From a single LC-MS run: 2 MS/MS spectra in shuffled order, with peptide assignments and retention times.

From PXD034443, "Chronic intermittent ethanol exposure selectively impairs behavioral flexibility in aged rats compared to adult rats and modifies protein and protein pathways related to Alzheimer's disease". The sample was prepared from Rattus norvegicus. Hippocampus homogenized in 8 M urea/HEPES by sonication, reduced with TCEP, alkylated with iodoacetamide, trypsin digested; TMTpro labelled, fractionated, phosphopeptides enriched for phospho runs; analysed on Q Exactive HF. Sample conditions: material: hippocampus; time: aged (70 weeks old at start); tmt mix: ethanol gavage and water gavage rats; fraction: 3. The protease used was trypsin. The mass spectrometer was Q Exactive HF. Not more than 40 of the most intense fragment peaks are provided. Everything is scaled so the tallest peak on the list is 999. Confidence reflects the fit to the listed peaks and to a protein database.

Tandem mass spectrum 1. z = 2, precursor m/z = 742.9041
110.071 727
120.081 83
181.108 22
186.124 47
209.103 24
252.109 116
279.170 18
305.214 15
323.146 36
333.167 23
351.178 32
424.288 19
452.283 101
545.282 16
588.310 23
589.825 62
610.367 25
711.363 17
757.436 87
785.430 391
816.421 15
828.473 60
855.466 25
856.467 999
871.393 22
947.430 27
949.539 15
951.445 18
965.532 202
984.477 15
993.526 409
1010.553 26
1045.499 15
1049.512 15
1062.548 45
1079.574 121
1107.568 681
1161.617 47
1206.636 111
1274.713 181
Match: (tmtpro)-FWFAHNVLF
Estimated confidence: strong
Assignments: {"856.467": "b4", "110.071": "immonium H", "1107.568": "b6", "993.526": "b5", "785.430": "b3", "965.532": "a5", "1079.574": "a6", "252.109": "int(HN)", "1206.636": "b7", "452.283": "b1", "757.436": "a3", "120.081": "immonium F", "828.473": "a4", "323.146": "int(AHN)", "351.178": "int(HNV)", "610.367": "a2", "209.103": "int(AH)", "181.108": "int(AH-CO)", "424.288": "a1", "279.170": "y2", "545.282": "b6-H2O++", "305.214": "tag ion"}
Elution time: 98.3 minutes

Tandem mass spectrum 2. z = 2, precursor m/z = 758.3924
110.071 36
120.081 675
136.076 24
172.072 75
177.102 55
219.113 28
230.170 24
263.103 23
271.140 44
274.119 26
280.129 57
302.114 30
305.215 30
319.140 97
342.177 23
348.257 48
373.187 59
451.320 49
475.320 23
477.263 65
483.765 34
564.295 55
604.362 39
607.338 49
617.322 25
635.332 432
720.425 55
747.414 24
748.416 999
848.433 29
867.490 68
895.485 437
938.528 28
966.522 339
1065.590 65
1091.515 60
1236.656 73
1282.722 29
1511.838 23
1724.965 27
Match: (tmtpro)-GDSALFAVNGFN
Estimated confidence: very strong
Assignments: {"748.416": "b5", "120.081": "immonium F", "895.485": "b6", "635.332": "b4", "966.522": "b7", "319.140": "y3-H2O", "172.072": "int(NG)", "1236.656": "b10", "867.490": "a6", "1065.590": "b8", "477.263": "b2", "280.129": "y2", "720.425": "a5", "564.295": "b3", "607.338": "a4", "271.140": "int(VNG)", "305.215": "tag ion", "938.528": "a7", "219.113": "int(FA)", "617.322": "b4-H2O", "263.103": "y2-NH3", "342.177": "int(AVNG)"}
Elution time: 91.2 minutes